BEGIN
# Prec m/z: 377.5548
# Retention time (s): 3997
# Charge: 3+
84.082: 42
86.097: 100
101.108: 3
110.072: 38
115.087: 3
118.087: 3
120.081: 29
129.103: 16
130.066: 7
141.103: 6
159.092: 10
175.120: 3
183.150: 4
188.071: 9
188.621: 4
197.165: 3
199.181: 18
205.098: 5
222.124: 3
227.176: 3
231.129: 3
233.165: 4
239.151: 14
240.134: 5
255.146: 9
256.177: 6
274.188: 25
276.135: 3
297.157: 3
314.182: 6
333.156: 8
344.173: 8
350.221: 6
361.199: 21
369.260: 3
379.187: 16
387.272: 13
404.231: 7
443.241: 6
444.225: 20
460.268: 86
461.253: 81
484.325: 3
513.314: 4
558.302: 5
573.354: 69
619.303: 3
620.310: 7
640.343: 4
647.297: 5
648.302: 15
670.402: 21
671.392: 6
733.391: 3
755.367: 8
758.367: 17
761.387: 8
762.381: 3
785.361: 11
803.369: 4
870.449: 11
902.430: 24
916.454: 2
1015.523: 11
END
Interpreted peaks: 205.098 [y1], 361.199 [y2], 460.268 [y3], 573.354 [y4], 670.402 [y5], 404.231 [b3], 461.253 [b4], 231.129 [b4++], 558.302 [b5], 671.392 [b6], 344.173 [y2-NH3], 239.151 [b2-H2O], 240.134 [b2-NH3], 443.241 [b4-H2O], 444.225 [b4-NH3], 222.124 [b4-H2O++], 101.108 [a1], 256.177 [int VR], 276.135 [int QF], 333.156 [int QFG], 369.260 [int LVR], 84.082 [immonium K-NH3], 86.097 [immonium L/I], 120.081 [immonium F], 159.092 [immonium W]
Call: KQFGPLVRW (high)
Mods: none | Formula: C55H83N15O11 | Calculated mass: 1129.6396 Da | Precursor mass error: +2.6 ppm | Intensity explained: 62% | Bond coverage: 6 of 8 | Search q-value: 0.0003 | Source protein: V-type proton ATPase subunit C 1 (ATP6V1C1, P21283) | Location: 274-282 | Protein's organism: Homo sapiens

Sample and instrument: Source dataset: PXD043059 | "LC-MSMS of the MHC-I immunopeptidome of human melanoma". Sampled organism(s): Homo sapiens. Sample details: extract: MHC class I immunoprecipitated peptides. The workflow contained no protease digestion step. The experiment used orbitrap as its mass spectrometer.